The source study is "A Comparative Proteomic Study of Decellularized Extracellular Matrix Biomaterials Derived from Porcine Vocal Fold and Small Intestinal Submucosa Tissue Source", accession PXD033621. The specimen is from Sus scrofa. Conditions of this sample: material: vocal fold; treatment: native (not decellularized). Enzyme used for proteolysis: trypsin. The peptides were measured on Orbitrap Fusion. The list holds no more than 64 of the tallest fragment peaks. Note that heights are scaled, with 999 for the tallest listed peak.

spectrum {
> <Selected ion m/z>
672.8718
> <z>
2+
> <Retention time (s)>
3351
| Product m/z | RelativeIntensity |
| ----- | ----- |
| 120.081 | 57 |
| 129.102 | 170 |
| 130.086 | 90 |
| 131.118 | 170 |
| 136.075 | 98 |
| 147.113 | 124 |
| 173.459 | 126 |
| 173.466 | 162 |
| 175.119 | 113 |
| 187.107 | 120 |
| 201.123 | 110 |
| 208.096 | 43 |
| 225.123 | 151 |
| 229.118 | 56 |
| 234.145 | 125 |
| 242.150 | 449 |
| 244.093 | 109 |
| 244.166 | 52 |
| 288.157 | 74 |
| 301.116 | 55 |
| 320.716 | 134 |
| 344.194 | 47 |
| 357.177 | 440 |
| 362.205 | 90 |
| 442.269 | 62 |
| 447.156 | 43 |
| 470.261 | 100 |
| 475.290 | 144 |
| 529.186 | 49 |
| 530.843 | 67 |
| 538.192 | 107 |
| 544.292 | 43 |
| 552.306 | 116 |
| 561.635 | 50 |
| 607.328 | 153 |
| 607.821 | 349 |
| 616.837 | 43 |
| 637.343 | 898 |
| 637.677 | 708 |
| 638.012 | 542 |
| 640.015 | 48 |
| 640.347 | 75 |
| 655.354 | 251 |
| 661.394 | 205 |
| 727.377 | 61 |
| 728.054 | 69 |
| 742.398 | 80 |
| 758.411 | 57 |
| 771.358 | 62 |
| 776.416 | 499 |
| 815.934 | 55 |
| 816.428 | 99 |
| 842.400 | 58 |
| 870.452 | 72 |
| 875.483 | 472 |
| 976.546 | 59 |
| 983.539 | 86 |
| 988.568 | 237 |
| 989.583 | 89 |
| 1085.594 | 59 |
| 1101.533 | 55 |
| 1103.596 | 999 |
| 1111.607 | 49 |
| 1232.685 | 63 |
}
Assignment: LQDLVDK[Carboxymethyl]LQSK
Estimated confidence: 0.75
Other candidates: something unlisted, probability 0.25
Precursor neutral mass: 1343.729 Da
Peak labels: 129.102 = y1-H2O, 130.086 = y1-NH3, 147.113 = y1, 201.123 = int(DL-CO), 225.123 = b2-NH3, 229.118 = int(DL), 234.145 = y2, 242.150 = b2, 244.093 = int(QD), 344.194 = y3-H2O, 357.177 = b3, 362.205 = y3, 442.269 = a4, 470.261 = b4, 475.290 = y4, 552.306 = y9(2+), 607.328 = y10-H2O(2+), 607.821 = y10-NH3(2+), 661.394 = y5, 758.411 = y6-H2O, 776.416 = y6, 870.452 = b7, 875.483 = y7, 983.539 = b8, 988.568 = y8, 1085.594 = y9-H2O, 1103.596 = y9, 1111.607 = b9